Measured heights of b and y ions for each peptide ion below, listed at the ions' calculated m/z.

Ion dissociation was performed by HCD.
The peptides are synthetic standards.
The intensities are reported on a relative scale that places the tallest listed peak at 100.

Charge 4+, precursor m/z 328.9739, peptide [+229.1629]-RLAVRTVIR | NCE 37
- 175.119 100 [y1]
- 193.639 25 [b1(2+)]
- 194.139 5 [y3(2+)]
- 250.181 8 [b2(2+)]
- 272.180 3 [y7(3+)]
- 275.859 12 [b5(3+)]
- 285.700 24 [b3(2+)]
- 288.203 64 [y2]
- 309.541 5 [b6(3+)]
- 309.875 2 [y8(3+)]
- 322.714 4 [y5(2+)]
- 335.234 10 [b4(2+)]
- 342.564 2 [b7(3+)]
- 372.248 21 [y6(2+)]
- 387.271 45 [y3]
- 407.767 42 [y7(2+)]
- 463.809 1 [b6(2+)]
- 464.309 30 [y8(2+)]
- 488.319 47 [y4]
- 499.355 9 [b2]
- 513.343 8 [b7(2+)]
- 570.393 11 [b3]
- 669.461 7 [b4]

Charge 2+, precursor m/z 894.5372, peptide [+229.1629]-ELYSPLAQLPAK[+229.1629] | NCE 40
- 359.213 73 [b1]
- 376.276 42 [y1]
- 447.313 7 [y2]
- 472.297 56 [b2]
- 544.366 100 [y3]
- 635.360 45 [b3]
- 657.450 20 [y4]
- 722.392 46 [b4]
- 785.508 5 [y5]
- 819.445 4 [b5]
- 856.545 9 [y6]
- 932.529 19 [b6]
- 969.629 1 [y7]
- 1003.566 18 [b7]
- 1066.682 7 [y8]
- 1131.625 17 [b8]
- 1153.714 3 [y9]
- 1244.709 4 [b9]

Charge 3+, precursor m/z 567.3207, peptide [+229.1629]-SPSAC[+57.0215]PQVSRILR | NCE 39
- 175.119 100 [y1]
- 279.198 1 [y4(2+)]
- 288.203 11 [y2]
- 317.202 67 [b1]
- 322.714 2 [y5(2+)]
- 372.248 3 [y6(2+)]
- 401.287 11 [y3]
- 484.804 22 [y8(2+)]
- 501.287 46 [b3]
- 564.819 6 [y9(2+)]
- 572.324 93 [b4]
- 600.338 5 [y10(2+)]
- 643.854 8 [y11(2+)]
- 650.337 18 [b10(2+)]
- 692.380 40 [y12(2+)]
- 706.880 9 [b11(2+)]
- 732.355 51 [b5]
- 743.489 3 [y6]
- 763.422 14 [b12(2+)]
- 957.466 4 [b7]
- 968.600 9 [y8]
- 1128.631 1 [y9]

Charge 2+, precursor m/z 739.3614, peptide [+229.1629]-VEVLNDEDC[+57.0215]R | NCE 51
- 175.119 48 [y1]
- 329.239 44 [b1]
- 335.150 100 [y2]
- 450.177 4 [y3]
- 458.281 94 [b2]
- 557.350 23 [b3]
- 579.219 5 [y4]
- 670.434 5 [b4]